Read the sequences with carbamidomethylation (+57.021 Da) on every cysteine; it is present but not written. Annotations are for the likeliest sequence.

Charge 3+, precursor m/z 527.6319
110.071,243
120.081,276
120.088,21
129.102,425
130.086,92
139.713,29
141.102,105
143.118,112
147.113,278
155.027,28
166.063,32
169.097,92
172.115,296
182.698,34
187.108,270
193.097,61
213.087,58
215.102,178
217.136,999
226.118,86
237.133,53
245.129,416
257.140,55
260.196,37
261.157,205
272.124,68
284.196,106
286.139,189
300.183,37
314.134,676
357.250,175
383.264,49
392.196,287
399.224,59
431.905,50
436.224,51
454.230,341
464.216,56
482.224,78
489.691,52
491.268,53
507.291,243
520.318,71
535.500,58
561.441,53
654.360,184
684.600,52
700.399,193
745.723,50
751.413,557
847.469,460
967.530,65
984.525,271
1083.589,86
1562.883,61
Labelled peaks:
| m/z | ion |
|---|---|
| 147.113 | y1 +K |
| 260.196 | y2 +L |
| 357.250 | y3 +P |
| 700.399 | y7 |
| 847.469 | y8 +F |
| 984.525 | y9 +H |
| 1083.589 | y10 +V |
| 215.102 | b2 +VD |
| 272.124 | b3 +G |
| 129.102 | y1-H2O |
| 130.086 | y1-NH3 |
| 187.108 | a2 |
| 284.196 | int(GII) |
| 286.139 | int(DGI) |
| 383.264 | int(GIIV) |
| 399.224 | int(DGII) |
| 110.071 | immonium H |
| 120.081 | immonium F |
Best hit: VDGIIVHFGGQTPLK (0.99)
Theoretical neutral mass: 1579.8722 Da
Intensity explained: 37%
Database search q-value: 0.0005
Protein match: Carbamoyl phosphate synthase large chain (carB, O25577)
Protein positions: 634-648
Order not fixed by the main ion series: V1-D2, G9-T12

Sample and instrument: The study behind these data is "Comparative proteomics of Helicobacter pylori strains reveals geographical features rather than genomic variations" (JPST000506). Sample conditions: organism: Helicobacter pylori. For digestion, trypsin was used.